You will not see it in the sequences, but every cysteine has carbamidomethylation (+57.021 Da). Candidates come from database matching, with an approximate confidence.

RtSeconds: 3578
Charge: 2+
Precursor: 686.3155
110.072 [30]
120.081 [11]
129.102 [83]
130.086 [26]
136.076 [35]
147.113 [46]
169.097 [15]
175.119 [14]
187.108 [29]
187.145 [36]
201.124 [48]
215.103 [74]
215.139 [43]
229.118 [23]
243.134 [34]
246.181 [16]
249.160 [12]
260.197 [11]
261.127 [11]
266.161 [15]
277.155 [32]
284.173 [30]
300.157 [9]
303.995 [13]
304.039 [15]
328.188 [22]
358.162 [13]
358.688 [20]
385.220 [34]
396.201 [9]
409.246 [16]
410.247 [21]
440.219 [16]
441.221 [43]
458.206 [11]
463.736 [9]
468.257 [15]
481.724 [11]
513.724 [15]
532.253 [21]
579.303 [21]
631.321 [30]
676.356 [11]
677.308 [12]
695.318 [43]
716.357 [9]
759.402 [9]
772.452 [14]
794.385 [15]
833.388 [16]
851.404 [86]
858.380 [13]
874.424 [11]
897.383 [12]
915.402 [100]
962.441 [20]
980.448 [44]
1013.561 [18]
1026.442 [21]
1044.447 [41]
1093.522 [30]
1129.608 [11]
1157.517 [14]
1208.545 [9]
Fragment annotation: 110.072 = imm H, 129.102 = y1-H2O, 130.086 = y1-NH3, 136.076 = imm Y, 147.113 = y1, 187.108 = a2, 215.103 = b2, 266.161 = y2-H2O, 284.173 = y2, 300.157 = int. LEG, 328.188 = b3, 358.162 = int. DLE, 385.220 = y3, 458.206 = y7++, 468.257 = y4-CH4SO, 513.724 = y8-H2O++, 532.253 = y4, 631.321 = y5-CH4SO, 677.308 = b6, 695.318 = y5, 794.385 = y6-CH4SO, 851.404 = y7-CH4SO, 858.380 = y6, 897.383 = y7-H2O, 915.402 = y7, 980.448 = y8-CH4SO, 1026.442 = y8-H2O, 1044.447 = y8, 1157.517 = y9
Leading candidate: VDLEGYYM[Oxidation]THK (prob. 0.99)
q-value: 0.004
Termini: one end was not made by the enzyme
Order not fixed by the main ion series: V1-D2

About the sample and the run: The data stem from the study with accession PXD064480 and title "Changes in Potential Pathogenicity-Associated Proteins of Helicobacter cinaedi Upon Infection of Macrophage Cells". In terms of species, the sample is from Helicobacter cinaedi CCUG 18818 = ATCC BAA-847. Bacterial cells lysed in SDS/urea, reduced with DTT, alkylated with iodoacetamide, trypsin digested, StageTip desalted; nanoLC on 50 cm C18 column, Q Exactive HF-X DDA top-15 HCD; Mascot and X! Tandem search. Experimental condition: strain: ATCC BAA-847. Proteolytic enzyme: trypsin.